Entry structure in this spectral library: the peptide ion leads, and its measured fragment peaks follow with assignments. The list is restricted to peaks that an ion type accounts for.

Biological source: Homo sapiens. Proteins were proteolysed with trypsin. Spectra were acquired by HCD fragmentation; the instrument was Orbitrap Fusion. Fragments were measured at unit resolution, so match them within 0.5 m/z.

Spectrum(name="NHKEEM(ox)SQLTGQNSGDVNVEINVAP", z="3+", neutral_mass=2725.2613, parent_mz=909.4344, msms={169.1: (10, "y(2)-H2O+"), 252.1: (9, "b(2)+"), 509.3: (8, "b(4)+"), 557.3: (9, "b(9)++"), 696.0: (26, "b(19)+++"), 700.4: (15, "b(12)++"), 757.5: (10, "b(13)++ or a(6)+"), 785.5: (10, "b(6)+"), 878.1: (17, "b(16)-H2O++"), 887.2: (32, "b(16)++"), 936.7: (26, "b(17)++ or y(9)-H2O+"), 993.7: (60, "b(18)++"), 1000.5: (16, "b(8)+"), 1043.2: (55, "b(19)++"), 1107.8: (100, "b(20)++"), 1113.5: (16, "b(9)+"), 1114.6: (12, "b(9)+ isotope"), 1164.3: (23, "b(21)++"), 1214.7: (15, "b(10)+"), 1221.4: (53, "b(22)++"), 1270.9: (16, "b(23)++")})
Est. probability: 0.90